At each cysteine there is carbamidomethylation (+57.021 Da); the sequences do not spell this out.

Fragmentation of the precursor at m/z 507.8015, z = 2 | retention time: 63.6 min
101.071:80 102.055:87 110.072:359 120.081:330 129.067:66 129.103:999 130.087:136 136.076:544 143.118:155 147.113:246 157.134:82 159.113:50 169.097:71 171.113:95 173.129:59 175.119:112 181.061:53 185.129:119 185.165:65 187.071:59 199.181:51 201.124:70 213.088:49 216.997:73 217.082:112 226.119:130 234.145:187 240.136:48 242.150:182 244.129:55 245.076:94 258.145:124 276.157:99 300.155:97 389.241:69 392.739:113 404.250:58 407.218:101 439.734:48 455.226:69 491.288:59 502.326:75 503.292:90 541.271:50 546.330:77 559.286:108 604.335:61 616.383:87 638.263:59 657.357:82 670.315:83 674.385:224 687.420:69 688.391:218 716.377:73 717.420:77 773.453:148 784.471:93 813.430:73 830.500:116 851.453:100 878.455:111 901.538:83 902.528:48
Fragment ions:
m/z 147.113: y1 +K
m/z 234.145: y2 +S
m/z 546.330: y5 +NVV
m/z 674.385: y6 +Q
m/z 773.453: y7 +V
m/z 129.067: b2 +AG
m/z 242.150: b3 +L
m/z 129.103: y1-H2O
m/z 130.087: y1-NH3
m/z 657.357: y6-NH3
m/z 101.071: a2
Candidate sequences:
- AGLVQNVVSK, probability 0.99
Modified residues: none
Matched intensity: 31%
Protein: Solute carrier family 22 member 23 (SLC22A23, A1A5C7)
Species: Homo sapiens
Likely also present: KNPDSQYGELIEK (3+), giving y2 276.157, y3 389.241, b4 455.226, y4 502.326, b6 670.315, y6 688.391, y7 851.453

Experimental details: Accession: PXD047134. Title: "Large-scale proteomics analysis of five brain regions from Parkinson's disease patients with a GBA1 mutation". The origin of the sample is Homo sapiens. Conditions of this sample: material: brain tissue; clinical group: idiopathic Parkinson's disease. Cleaved with trypsin. Instrument: Q Exactive HF, HCD.